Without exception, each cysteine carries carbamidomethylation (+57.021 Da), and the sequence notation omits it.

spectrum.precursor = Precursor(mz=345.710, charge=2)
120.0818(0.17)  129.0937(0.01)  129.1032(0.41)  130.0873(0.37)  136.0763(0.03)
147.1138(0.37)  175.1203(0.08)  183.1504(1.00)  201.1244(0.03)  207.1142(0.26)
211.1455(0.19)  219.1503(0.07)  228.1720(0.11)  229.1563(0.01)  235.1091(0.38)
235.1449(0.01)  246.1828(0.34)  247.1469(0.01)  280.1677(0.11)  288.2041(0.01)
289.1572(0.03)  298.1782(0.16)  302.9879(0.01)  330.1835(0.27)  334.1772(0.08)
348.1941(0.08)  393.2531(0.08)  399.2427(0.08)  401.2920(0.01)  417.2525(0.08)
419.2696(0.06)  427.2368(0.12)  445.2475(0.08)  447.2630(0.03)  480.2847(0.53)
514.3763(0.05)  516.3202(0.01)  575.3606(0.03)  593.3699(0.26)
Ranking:
* PISFVK	90%
PTMs: none
Chemical formula: C34H55N7O8
Backbone bonds with an ion: 5 of 5
Measured neutral mass: 689.405 Da
Peak identities:
m/z 120.0818: immonium F
m/z 129.1032: y1-H2O
m/z 130.0873: y1-NH3
m/z 147.1138: y1
m/z 183.1504: a2
m/z 201.1244: internal IS
m/z 207.1142: internal SF-CO
m/z 211.1455: b2
m/z 219.1503: internal FV-CO
m/z 228.1720: y2-H2O
m/z 229.1563: y2-NH3
m/z 235.1091: internal SF
m/z 246.1828: y2
m/z 247.1469: internal FV
m/z 280.1677: b3-H2O
m/z 298.1782: b3
m/z 330.1835: internal ISF-H2O
m/z 334.1772: internal SFV
m/z 348.1941: internal ISF
m/z 393.2531: y3
m/z 417.2525: a4
m/z 427.2368: b4-H2O
m/z 445.2475: b4
m/z 447.2630: internal ISFV
m/z 480.2847: y4
m/z 575.3606: y5-H2O
m/z 593.3699: y5

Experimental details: The sample analysed here came from Homo sapiens. Peptides were generated by digestion with trypsin. Spectra were acquired by HCD fragmentation.